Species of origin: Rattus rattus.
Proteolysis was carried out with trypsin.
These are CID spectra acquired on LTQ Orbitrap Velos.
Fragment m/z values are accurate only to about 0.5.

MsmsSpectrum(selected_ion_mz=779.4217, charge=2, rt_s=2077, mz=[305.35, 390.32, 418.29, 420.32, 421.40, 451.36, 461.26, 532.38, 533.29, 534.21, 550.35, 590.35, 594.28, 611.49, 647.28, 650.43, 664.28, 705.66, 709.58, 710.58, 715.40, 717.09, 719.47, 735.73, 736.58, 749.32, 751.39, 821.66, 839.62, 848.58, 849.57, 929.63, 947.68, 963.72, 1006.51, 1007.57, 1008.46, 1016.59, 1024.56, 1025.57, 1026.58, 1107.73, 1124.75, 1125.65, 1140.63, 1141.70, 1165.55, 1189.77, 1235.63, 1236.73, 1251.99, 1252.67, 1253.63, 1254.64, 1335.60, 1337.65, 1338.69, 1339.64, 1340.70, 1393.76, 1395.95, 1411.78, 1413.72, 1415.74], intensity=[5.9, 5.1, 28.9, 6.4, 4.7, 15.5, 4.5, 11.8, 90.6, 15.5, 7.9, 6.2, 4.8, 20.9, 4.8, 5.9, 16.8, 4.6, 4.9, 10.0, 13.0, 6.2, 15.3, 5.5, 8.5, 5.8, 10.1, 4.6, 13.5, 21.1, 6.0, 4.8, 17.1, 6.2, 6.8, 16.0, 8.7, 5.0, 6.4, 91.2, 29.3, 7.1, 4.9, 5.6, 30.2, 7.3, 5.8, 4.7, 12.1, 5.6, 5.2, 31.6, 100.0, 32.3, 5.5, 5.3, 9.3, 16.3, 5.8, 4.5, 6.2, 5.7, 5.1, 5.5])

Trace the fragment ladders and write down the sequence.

Converting the precursor at m/z 779.4217 (2+) to neutral mass gives 1556.829 Da.

Start at 19.018 (water plus a proton) and follow the y series from the C-terminus:
y1 451.36: +432.34 = K(+304.21)
y2 611.49: +160.13 = C(+57.02)
y3 710.58: +99.09 = V
y4 839.62: +129.04 = E
y? 1025.57: +185.95 = a gap that fits W, or A + D, or E + G, or S + V (order open)
y? 1140.63: +115.06 = D
Subtracting the last y ion from MH+: 417.21 = L/I with the terminal +304.21

Beginning at a proton (1.007), read the b ions from the N-terminus:
b1 418.29: +417.28 = L/I with the terminal +304.21
b2 533.29: +115.00 = D
b3 590.35: +57.06 = G
b4 719.47: +129.12 = E
b5 848.58: +129.11 = E
b6 947.68: +99.10 = V
b7 1107.73: +160.05 = C(+57.02)
MH+ minus water minus the last b ion: 432.10 = K(+304.21)

It matches (itraq8)-LDGEEVC(cam)K(itraq8), which is 1556.833 Da by calculation. These steps cannot tell L from I.

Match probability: 0.99
Identified fragments:
a1: 390.32
b1: 418.29
y4++: 420.32
y1: 451.36
b2: 533.29
b2 isotope: 534.21
b3: 590.35
y2: 611.49
y3: 710.58
b4: 719.47
y4-H2O: 821.66
y4: 839.62
b5: 848.58
b5 isotope: 849.57
b6-H2O: 929.63
b6: 947.68
y6-H2O: 1007.57
y6-H2O isotope: 1008.46
y6: 1025.57
y6 isotope: 1026.58
b7: 1107.73
y7: 1140.63
y7 isotope: 1141.70